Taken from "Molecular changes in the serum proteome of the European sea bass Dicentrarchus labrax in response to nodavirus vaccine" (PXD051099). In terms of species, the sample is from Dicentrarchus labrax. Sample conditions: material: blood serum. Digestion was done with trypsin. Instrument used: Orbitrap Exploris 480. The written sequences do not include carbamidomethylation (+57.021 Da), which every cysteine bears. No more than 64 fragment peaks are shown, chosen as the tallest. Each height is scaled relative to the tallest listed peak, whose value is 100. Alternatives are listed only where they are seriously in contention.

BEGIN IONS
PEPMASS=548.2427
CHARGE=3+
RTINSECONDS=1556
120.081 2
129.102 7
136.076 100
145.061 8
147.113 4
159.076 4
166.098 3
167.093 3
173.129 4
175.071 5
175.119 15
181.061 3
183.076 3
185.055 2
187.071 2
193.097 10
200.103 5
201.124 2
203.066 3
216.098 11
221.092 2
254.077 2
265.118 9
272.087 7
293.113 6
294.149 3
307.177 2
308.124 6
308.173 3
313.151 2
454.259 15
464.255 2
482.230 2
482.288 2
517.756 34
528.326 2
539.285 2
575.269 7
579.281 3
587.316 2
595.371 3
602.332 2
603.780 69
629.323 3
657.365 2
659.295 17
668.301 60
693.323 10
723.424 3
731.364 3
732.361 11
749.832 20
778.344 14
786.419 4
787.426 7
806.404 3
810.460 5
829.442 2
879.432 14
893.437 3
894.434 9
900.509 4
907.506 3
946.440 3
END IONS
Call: SGYEGDACEETLRR
Confidence: very high, 99%
Molecular formula: C65H103N21O27S | Monoisotopic mass: 1641.7053 Da | Share of listed intensity explained: 67% | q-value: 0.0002 | Source protein: MACPF domain-containing protein (A0A8C4EN75) | Location: 481-494 | Order not fixed by the main ion series: A7-R13
Assigned peaks:
- immonium Y, 136.08
- b2, 145.06
- internal EG-CO, 159.08
- y1, 175.12
- internal EG, 187.07
- internal GY-CO, 193.10
- internal GY, 221.09
- internal YE-CO, 265.12
- internal YE, 293.11
- b3, 308.12
- y8++, 517.76
- y4-NH3, 528.33
- y9++, 575.27
- y10++, 603.78
- y5-NH3, 657.37
- y11-H2O++, 659.30
- y11++, 668.30
- y12++, 749.83
- y13++, 778.34
- y7-NH3, 946.44